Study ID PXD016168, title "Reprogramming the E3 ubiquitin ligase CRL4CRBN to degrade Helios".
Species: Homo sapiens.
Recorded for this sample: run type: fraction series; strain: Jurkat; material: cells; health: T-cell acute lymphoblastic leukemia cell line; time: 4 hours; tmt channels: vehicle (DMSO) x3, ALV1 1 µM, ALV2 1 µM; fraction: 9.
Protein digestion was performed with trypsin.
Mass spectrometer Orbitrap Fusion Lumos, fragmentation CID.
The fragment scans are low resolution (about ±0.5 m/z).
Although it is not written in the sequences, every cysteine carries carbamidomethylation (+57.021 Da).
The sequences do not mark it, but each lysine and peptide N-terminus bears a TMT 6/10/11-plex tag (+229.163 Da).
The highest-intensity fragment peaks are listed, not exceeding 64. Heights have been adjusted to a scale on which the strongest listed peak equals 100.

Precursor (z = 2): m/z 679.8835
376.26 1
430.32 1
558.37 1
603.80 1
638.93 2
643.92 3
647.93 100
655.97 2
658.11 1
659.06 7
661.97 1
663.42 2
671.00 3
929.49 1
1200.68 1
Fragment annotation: {"376.26": "y1", "430.32": "b2", "558.37": "b3", "671.00": "prec-H2O++"}
Sequence: TVQMM[Oxidation]FK
Assignment confidence: weak
Other possibilities: TVQM[Oxidation]MFK (very weak)
Source protein: Serpin B8 (SERPINB8, P50452); Location: 193-199; Organism: Homo sapiens